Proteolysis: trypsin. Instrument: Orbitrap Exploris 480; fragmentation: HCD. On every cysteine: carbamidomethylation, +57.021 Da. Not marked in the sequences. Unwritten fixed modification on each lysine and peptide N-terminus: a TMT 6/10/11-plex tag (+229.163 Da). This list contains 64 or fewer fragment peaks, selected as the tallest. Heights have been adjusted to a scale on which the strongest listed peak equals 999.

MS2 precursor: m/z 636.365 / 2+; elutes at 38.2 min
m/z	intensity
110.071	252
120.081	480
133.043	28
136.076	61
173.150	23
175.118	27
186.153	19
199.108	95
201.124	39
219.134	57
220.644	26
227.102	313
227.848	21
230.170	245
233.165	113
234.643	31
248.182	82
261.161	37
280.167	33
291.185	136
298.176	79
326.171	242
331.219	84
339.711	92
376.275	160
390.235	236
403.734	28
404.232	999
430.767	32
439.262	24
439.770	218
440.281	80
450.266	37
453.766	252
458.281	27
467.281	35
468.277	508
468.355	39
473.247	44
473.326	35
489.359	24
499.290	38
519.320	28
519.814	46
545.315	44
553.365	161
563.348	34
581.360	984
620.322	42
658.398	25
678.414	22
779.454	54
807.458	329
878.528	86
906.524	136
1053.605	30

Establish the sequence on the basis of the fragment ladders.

For the precursor at m/z 636.365 in charge state 2+, the neutral mass is 1270.715 Da.

b series, read from the N-terminus, starting from a proton (1.007):
b1 331.219: +330.212 = T with the terminal +229.16
b2 468.277: +137.058 = H
b3 581.360: +113.083 = L/I
b4 678.414: +97.054 = P
b5 807.458: +129.044 = E
b6 906.524: +99.066 = V
Step from the final b ion to the whole peptide (MH+ - H2O): 347.19 = a gap, left open

These steps get as far as THLPEV(347.19 Da), leaving the gaps open. Any L could be I.

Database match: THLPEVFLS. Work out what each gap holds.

347.19 = FLS (calculated 347.185)
The peptide's calculated mass is 1270.712 Da.

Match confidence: 0.99
Peaks accounted for:
404.232 b5++
581.360 b3
468.277 b2
120.081 F immonium
807.458 b5
227.102 internal-PE
110.071 H immonium
453.766 b6++
230.170 cleaved tag
326.171 internal-PEV
553.365 a3
906.524 b6
233.165 internal-FL-CO
199.108 internal-PE-CO
339.711 b4++
878.528 a6
331.219 b1
440.281 a2
219.134 y2
201.124 y2-H2O
450.266 b2-H2O
261.161 internal-FL
563.348 b3-H2O
678.414 b4